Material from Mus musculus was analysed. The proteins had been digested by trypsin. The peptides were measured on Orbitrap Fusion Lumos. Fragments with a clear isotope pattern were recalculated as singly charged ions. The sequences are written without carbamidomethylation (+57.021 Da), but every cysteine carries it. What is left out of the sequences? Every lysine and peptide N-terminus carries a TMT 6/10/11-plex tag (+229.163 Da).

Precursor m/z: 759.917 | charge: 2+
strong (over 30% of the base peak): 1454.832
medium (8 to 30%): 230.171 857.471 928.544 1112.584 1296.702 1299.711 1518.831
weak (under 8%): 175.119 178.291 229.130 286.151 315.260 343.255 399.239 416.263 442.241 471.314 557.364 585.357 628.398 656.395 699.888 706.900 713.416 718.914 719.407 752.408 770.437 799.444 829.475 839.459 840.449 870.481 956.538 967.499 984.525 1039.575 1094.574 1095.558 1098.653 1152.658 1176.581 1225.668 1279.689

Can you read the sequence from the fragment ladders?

The precursor, m/z 759.917 with charge state 2+, has neutral mass 1517.819 Da.

Take water plus a proton (19.018) as the start and read the y series from the C-terminus:
y1 175.119: +156.101 = R
y3 416.263: +241.144 = perhaps L/I + Q (order unknown)
y 1176.581: +760.318 = a gap of unknown composition
How far from the last y ion to MH+? 342.25 = L/I with the terminal +229.16

Starting from a proton (1.007), the b series reads from the N-terminus:
b1 343.255: +342.248 = L/I with the terminal +229.16
b2 471.314: +128.059 = Q
b3 585.357: +114.043 = N
b4 656.395: +71.038 = A
b5 713.416: +57.021 = G
b6 770.437: +57.021 = G
b7 857.471: +87.034 = S
b8 956.538: +99.067 = V

Between the cleavages of b 956.538 and y 416.263, by the precursor mass: 147.03 = M(+15.99)

That gives LQNAGGSVM(+15.99)[241.144]R; these steps do not settle the rest. L stands for leucine or isoleucine, which have the same mass.

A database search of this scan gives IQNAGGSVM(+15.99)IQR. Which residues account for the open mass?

The gap of 241.144 is IQ, calculated 241.143.
The whole peptide comes to 1517.819 Da, against 1517.819 measured.

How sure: 99%
Peak annotations: y_1 at 175.119; tag ion at 230.171; y_2-NH3 at 286.151; a_1 at 315.260; b_1 at 343.255; y_3-NH3 at 399.239; y_3 at 416.263; b_2 at 471.314; a_3 at 557.364; b_3 at 585.357; a_4 at 628.398; b_4 at 656.395; b_5 at 713.416; b_6 at 770.437; y_8-CH4SO at 799.444; a_7 at 829.475; b_7-H2O at 839.459; b_7-NH3 at 840.449; b_7 at 857.471; y_9-CH4SO at 870.481; a_8 at 928.544; b_8 at 956.538; y_10-CH4SO at 984.525; b_9-CH4SO at 1039.575; y_11-CH4SO at 1112.584; b_10-CH4SO at 1152.658; y_11 at 1176.581; precursor at 1518.831